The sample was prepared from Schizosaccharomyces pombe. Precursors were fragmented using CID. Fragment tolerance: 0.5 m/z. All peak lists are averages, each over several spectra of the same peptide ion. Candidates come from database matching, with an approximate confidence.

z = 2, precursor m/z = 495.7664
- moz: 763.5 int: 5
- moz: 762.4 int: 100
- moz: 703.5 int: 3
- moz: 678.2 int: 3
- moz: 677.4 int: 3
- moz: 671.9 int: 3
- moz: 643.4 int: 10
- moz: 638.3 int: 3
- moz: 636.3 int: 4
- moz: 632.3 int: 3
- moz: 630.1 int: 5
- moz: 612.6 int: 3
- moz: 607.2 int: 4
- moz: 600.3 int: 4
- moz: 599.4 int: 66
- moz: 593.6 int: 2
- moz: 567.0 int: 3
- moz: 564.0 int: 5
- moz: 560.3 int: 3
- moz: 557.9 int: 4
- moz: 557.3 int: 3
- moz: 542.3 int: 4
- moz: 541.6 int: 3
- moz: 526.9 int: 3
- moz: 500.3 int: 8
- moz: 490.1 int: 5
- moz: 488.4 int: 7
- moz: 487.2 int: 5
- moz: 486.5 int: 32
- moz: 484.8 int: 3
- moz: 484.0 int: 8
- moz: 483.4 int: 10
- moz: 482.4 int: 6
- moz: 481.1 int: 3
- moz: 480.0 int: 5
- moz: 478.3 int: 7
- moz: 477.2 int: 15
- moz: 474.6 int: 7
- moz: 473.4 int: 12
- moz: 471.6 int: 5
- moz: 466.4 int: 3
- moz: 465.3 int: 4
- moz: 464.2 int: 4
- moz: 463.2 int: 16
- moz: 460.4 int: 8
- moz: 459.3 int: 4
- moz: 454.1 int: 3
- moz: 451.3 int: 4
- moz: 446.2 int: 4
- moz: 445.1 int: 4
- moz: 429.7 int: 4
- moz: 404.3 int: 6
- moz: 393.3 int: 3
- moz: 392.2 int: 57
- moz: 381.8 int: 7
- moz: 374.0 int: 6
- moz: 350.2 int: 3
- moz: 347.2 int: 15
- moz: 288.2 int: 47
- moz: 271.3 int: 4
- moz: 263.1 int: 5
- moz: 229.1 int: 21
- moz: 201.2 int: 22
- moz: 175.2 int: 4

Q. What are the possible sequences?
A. DLYVPDLR
ID confidence: 98%

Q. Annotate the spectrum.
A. 175.2 y1+, 201.2 a2+, 229.1 b2+, 288.2 y2+, 392.2 b3+, 393.3 b3+ M+1, 463.2 a4+, 486.5 precursor-H2O++, 500.3 y4+, 599.4 y5+, 600.3 y5+ M+1, 762.4 y6+, 763.5 y6+ M+1

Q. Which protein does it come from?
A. Probable catechol O-methyltransferase 1 (SPBC119.03, O42898), residues 166 to 173; number of other genes with the same peptide: 1.